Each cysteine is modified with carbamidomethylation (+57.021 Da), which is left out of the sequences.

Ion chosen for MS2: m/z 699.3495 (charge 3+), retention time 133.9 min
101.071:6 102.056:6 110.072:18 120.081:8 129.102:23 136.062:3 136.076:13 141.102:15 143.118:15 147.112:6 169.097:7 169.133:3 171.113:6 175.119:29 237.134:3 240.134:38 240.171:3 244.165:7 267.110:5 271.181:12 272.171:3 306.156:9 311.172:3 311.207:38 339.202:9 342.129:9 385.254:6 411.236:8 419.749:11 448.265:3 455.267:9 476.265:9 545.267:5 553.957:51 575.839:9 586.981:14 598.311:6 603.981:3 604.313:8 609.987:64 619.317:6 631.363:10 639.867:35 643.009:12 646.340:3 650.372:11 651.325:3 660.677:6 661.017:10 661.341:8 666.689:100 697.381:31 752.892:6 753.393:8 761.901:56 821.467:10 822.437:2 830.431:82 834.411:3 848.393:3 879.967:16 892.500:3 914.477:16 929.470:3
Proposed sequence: AVS[+79.9663]VHEDQLQAPAERPLR, very strong, 99%
PTMs: phosphorylation on S3; Monoisotopic mass: 2095.0212 Da; Explained intensity: 64%; Source protein: Capping protein, Arp2/3 and myosin-I linker protein 2 (CARMIL2, Q6F5E8); Position in protein: 1360-1377; Precursor neutral mass: 2095.027 Da; Order not fixed by the main ion series: A1-V2, L9-Q10, P12-E14, P16-L17
Annotation:
101.071 6 Q immonium
102.056 6 E immonium
110.072 18 H immonium
120.081 8 ?
129.102 23 ?
136.062 3 ?
136.076 13 ?
141.102 15 internal AP-CO
143.118 15 a2+
147.112 6 ?
169.097 7 internal AP
169.133 3 ?
171.113 6 b2+
175.119 29 y1+
237.134 3 internal VH
240.134 38 b3-H3PO4+
240.171 3 ?
244.165 7 ?
267.110 5 internal HE
271.181 12 y4++
272.171 3 ?
306.156 9 ?
311.172 3 ?
311.207 38 ?
339.202 9 b4-H3PO4+
342.129 9 ?
385.254 6 y3+
411.236 8 y7-NH3++
419.749 11 y7++
448.265 3 ?
455.267 9 y8++
476.265 9 b5-H3PO4+
545.267 5 b10-H3PO4++
553.957 51 ?
575.839 9 y10++
586.981 14 y15+++
598.311 6 ?
603.981 3 ?
604.313 8 ?
609.987 64 ?
619.317 6 ?
631.363 10 ?
639.867 35 y11++
643.009 12 ?
646.340 3 ?
650.372 11 ?
651.325 3 ?
660.677 6 ?
661.017 10 ?
661.341 8 ?
666.689 100 prec-H3PO4+++
697.381 31 y12++
752.892 6 y13-H2O++
753.393 8 y13-NH3++
761.901 56 y13++
821.467 10 y7-NH3+
822.437 2 ?
830.431 82 y14++
834.411 3 ?
848.393 3 b8-H3PO4+
879.967 16 y15++
892.500 3 y8-NH3+
914.477 16 y16-H3PO4++
929.470 3 ?

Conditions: Sample origin: Homo sapiens. Recorded for this sample: health: multiple myeloma; strain: AMO-1; extract: phosphopeptide enrichment (Fe3+-IMAC). Digestion enzyme: trypsin. Peptides were fragmented with HCD and the spectra were recorded on Q Exactive Plus.